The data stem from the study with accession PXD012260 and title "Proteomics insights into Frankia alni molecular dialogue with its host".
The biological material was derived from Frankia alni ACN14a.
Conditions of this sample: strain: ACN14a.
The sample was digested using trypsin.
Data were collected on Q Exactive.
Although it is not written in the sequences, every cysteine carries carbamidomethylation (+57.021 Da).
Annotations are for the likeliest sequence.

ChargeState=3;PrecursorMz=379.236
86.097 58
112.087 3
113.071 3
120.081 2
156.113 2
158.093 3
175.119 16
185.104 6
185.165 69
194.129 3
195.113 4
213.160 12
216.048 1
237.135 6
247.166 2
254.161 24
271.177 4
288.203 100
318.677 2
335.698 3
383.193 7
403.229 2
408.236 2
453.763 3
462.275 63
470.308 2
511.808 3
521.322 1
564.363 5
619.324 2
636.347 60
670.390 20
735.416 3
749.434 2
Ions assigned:
m/z 175.12: y1 +R
m/z 288.20: y2 +L
m/z 403.23: y3 +D
m/z 670.39: y6 +PGL
m/z 335.70: y6++
m/z 462.28: y8++ +PR
m/z 511.81: y9++ +V
m/z 213.16: b2 +LV
m/z 158.09: y1-NH3
m/z 271.18: y2-NH3
m/z 453.76: y8-NH3++
m/z 185.17: a2
m/z 254.16: internal PR
m/z 383.19: internal PGLD
m/z 408.24: internal PRPG
m/z 521.32: internal PRPGL
m/z 636.35: internal PRPGLD
m/z 86.10: Imm-L/I
m/z 112.09: Imm-R-NH3
Best hit: LVPRPGLDLR
Confidence: 0.99
Matched intensity: 91%
Cleavages seen: 6 of 9
Precursor neutral mass: 1134.686 Da
Residues the ladder does not order: P3-R4, P5-L7